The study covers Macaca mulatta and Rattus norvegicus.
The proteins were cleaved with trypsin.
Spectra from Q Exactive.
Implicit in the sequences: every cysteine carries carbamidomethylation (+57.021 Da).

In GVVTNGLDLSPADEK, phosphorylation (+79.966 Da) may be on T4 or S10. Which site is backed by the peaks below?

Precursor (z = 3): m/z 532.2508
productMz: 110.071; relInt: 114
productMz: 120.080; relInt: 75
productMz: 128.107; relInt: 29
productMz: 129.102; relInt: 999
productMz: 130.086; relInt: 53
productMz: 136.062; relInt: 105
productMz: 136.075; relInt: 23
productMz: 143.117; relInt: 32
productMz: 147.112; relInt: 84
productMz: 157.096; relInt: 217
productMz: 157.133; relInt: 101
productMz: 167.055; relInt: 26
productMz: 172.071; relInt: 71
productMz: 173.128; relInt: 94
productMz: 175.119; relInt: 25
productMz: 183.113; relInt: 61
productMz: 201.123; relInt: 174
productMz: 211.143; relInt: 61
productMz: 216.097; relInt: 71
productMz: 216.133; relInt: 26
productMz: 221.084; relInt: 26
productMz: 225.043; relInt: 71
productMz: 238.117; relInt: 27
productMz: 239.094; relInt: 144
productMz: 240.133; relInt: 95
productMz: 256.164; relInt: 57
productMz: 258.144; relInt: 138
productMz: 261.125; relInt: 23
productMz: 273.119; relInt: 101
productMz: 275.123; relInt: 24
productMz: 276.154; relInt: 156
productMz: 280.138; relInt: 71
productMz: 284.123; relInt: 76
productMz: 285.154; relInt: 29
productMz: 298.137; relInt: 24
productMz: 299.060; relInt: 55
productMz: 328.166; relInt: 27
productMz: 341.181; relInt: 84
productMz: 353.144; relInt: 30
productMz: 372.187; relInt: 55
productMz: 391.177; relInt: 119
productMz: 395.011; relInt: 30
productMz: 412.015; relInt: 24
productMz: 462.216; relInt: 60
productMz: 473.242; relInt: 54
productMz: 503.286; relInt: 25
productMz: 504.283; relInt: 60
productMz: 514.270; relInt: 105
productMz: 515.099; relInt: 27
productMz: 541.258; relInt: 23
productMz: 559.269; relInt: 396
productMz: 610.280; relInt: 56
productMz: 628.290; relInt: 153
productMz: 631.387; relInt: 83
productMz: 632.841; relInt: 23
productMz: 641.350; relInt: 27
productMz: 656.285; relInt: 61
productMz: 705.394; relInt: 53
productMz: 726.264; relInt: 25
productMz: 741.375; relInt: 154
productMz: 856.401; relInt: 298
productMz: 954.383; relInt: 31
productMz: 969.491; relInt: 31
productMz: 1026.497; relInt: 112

The modification is placed on S10, which gives GVVTNGLDLS[Phospho]PADEK. Supporting ion data: b7 at 641.350, y6 at 726.264 and y8 at 954.383. Fit: S10, not T4.

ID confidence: high, 99%
Fragment ions: 129.102 is a2, 130.086 is y1-NH3, 147.112 is y1, 157.096 is b2, 172.071 is int NG, 173.128 is int VT-CO, 183.113 is int VT-H2O, 201.123 is int VT, 216.097 is int TN, 256.164 is b3, 258.144 is y2-H2O, 273.119 is int TNG, 276.154 is y2, 280.138 is y5++, 284.123 is int PAD, 285.154 is int NGL, 372.187 is int VTNG, 391.177 is y3, 462.216 is y4, 541.258 is y5-H2O, 559.269 is y5, 628.290 is y6-H3PO4, 641.350 is b7, 726.264 is y6, 741.375 is y7-H3PO4, 856.401 is y8-H3PO4, 954.383 is y8, 969.491 is y9-H3PO4, 1026.497 is y10-H3PO4